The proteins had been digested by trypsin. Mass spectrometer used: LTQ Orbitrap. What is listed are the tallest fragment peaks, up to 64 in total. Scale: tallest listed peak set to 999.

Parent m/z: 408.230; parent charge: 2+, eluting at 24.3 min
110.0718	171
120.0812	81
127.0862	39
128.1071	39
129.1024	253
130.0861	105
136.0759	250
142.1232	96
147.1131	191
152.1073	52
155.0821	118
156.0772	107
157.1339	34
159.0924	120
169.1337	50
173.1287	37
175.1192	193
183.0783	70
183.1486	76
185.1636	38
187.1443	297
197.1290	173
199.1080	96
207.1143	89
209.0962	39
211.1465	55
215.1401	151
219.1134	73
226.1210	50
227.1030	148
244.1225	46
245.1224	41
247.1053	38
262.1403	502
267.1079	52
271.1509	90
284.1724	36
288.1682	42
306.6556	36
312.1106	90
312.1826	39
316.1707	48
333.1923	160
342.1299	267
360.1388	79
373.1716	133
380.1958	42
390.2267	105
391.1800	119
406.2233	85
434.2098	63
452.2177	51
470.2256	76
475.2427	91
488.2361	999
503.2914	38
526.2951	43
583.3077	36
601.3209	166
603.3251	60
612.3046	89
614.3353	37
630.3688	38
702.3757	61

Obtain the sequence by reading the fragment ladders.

The neutral mass is 814.445 Da for the 2+ precursor at m/z 408.230.

Take water plus a proton (19.018) as the start and read the y series from the C-terminus:
y1 147.1131: +128.0953 = K
y2 262.1403: +115.0272 = D
y3 391.1800: +129.0397 = E
y4 488.2361: +97.0561 = P
y5 601.3209: +113.0848 = L/I
From the last y ion up to MH+: 214.13 = a mass that would fit L/I + T

Combined: [gap 214.13]LPEDK. These steps give only the mass of each gap. L stands for leucine or isoleucine, which have the same mass.

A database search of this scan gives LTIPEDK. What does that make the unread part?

214.13: LT, 214.132 by calculation
Peptide mass: 814.444 Da (calculated).

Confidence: 0.99
Peak annotations: 488.2361 y4, 262.1403 y2, 187.1443 a2, 342.1299 internal PED, 129.1024 y1-H2O, 147.1131 y1, 197.1290 b2-H2O, 601.3209 y5, 215.1401 b2, 227.1030 internal PE, 373.1716 y3-H2O, 391.1800 y3, 130.0861 y1-NH3, 199.1080 internal PE-CO, 183.1486 internal IP-CO, 470.2256 y4-H2O, 211.1465 internal IP, 583.3077 y5-H2O